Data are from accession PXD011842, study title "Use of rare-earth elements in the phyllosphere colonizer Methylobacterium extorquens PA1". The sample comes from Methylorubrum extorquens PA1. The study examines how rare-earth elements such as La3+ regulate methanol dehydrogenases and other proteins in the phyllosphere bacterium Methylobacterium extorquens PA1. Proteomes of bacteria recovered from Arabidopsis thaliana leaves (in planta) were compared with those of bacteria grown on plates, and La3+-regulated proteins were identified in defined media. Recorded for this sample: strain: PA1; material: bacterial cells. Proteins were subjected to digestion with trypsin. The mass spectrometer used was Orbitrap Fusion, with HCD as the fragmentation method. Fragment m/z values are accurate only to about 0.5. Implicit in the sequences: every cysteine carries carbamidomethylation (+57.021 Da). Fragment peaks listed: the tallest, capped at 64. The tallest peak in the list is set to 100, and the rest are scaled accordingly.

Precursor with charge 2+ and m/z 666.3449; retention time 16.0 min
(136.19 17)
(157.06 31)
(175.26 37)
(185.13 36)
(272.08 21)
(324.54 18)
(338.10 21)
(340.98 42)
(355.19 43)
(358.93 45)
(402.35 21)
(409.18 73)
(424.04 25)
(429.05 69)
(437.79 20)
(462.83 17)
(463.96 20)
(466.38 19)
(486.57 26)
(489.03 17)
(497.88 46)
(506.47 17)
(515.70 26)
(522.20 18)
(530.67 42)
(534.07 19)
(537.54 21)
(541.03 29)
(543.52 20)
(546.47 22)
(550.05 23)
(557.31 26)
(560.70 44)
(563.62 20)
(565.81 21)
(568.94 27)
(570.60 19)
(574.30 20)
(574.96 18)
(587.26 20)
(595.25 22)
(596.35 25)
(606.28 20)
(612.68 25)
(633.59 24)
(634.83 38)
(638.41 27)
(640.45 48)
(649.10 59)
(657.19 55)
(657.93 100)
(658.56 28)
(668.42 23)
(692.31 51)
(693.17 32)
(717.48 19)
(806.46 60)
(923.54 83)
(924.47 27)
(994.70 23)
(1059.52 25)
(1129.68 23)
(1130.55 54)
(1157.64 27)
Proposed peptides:
* AIANRNPGEAYR - near certain, 99%
PTMs: none | Elemental formula: C56H90N20O18 | Monoisotopic mass: 1330.6742 Da | Mass error: +0.8 ppm | Backbone bonds with an ion: 7 of 11 | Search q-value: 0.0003 | Measured neutral mass: 1330.675 Da
Assigned peaks:
ion	m/z
imm. Y	136.19
a2 or y1-H2O	157.06
y1	175.26
b2	185.13
y2	338.10
y3	409.18
b10^2	497.88
y10^2	574.30
y5	595.25
b6	640.45
precursor-H2O^2	657.19
y6	692.31
y7	806.46
b9	923.54
b9 iso1	924.47
b10	994.70
y9-NH3	1059.52
y10-H2O or a11	1129.68
b11	1157.64